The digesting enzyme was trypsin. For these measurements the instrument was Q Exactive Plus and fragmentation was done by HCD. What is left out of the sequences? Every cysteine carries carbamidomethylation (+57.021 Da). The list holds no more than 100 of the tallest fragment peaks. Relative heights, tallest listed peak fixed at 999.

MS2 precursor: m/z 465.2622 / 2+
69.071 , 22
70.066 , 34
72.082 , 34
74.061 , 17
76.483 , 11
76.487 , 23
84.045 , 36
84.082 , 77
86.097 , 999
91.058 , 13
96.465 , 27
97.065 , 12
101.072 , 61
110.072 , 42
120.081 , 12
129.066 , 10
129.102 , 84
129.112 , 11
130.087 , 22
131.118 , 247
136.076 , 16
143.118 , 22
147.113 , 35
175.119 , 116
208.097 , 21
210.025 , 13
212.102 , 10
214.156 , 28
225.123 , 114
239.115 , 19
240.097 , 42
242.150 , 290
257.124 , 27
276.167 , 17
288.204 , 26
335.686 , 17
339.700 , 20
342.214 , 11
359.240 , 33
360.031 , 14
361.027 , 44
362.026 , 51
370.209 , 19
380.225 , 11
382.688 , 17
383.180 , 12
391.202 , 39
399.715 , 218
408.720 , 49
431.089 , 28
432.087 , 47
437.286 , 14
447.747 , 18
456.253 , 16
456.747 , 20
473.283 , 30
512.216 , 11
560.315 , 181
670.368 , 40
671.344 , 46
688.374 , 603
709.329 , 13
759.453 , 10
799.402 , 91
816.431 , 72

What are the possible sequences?
IQQSNAIR 99%

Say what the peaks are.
{"175.119": "y1", "288.204": "y2", "359.240": "y3", "473.283": "y4", "560.315": "y5", "688.374": "y6", "816.431": "y7", "408.720": "y7 2+", "242.150": "b2", "370.209": "b3", "670.368": "y6-H2O", "671.344": "y6-NH3", "335.686": "y6-H2O 2+", "799.402": "y7-NH3", "399.715": "y7-H2O 2+", "225.123": "b2-NH3", "214.156": "a2", "342.214": "a3", "456.253": "prec-H2O 2+", "456.747": "prec-NH3 2+", "257.124": "QQ internal", "84.045": "imm(Q-NH3)", "86.097": "imm(L/I)", "101.072": "imm(Q)", "129.112": "imm(R)"}

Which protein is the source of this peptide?
Nmy-1 (WBGene00095254, A0A2A6CU27, Pristionchus pacificus), residues 801 to 808.

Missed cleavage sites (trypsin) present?
Missed sites: 0.

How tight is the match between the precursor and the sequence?
Error in ppm: +0.9 (calculated m/z 465.2618).

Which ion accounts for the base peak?
For m/z 86.097, the assignment is imm(L/I): the immonium ion of leucine or isoleucine.